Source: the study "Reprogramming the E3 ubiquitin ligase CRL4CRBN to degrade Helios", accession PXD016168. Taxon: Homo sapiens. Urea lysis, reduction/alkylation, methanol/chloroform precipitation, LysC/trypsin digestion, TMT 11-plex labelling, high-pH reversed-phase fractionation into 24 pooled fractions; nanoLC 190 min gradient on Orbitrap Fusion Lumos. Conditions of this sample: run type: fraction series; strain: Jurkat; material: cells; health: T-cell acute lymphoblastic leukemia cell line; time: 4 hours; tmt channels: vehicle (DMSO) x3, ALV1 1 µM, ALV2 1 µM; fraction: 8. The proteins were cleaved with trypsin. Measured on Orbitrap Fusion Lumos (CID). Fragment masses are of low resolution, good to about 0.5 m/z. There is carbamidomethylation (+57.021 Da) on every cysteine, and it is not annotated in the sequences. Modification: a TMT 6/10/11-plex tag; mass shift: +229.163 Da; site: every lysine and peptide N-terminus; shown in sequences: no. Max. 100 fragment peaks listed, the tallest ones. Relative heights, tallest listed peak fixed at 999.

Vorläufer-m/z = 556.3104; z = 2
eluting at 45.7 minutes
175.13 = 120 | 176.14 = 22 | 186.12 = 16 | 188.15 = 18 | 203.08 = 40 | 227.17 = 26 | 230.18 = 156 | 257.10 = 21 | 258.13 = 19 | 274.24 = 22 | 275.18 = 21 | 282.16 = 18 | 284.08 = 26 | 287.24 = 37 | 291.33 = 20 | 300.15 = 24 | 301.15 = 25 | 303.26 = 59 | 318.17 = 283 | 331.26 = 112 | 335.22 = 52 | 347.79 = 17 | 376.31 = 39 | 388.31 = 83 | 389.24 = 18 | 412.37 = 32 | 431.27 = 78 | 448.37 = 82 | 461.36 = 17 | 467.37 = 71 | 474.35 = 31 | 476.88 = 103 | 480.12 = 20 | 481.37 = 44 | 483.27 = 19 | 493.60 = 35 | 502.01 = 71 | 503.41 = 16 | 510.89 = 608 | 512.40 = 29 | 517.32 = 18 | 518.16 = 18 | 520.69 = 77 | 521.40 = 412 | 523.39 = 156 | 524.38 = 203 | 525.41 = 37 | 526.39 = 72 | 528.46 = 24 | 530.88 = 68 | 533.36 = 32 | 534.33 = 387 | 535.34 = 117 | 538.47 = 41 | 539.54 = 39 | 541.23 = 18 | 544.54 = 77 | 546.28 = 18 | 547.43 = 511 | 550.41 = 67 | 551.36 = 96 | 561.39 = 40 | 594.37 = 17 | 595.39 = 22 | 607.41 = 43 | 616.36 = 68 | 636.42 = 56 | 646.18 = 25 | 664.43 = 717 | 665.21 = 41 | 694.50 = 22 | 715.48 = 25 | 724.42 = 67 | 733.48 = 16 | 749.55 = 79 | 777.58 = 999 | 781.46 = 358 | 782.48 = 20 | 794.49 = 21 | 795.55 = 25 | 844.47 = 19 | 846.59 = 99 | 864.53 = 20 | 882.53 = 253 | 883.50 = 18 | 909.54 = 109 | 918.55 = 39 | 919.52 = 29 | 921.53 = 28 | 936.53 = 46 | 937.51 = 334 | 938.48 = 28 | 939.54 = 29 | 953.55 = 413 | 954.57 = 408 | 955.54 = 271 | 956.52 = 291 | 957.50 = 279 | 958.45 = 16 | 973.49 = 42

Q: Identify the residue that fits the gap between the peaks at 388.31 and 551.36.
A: Delta = 163.05; match: tyrosine (Y) (residue mass 163.06).

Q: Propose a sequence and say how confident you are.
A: TGYLICR
Confidence: secure, 99%

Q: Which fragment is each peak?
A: 175.13: y_1, 303.26: a_1, 318.17: y_2-NH3, 331.26: b_1, 335.22: y_2, 388.31: b_2, 389.24: b_2 iso1, 431.27: y_3-NH3, 448.37: y_3, 523.39: a_3, 533.36: b_3-H2O, 547.43: p-H2O++, 551.36: b_3, 561.39: y_4, 636.42: a_4, 664.43: b_4, 724.42: y_5, 749.55: a_5, 777.58: b_5, 781.46: y_6, 782.48: y_6 iso1, 909.54: a_6, 937.51: b_6, 938.48: b_6 iso1

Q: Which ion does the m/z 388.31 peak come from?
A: The m/z 388.31 peak is b_2, meaning the first 2 residues (TG), charge 1+.

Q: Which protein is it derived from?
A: RNA/RNP complex-1-interacting phosphatase (DUSP11, O75319), residues 159 to 165.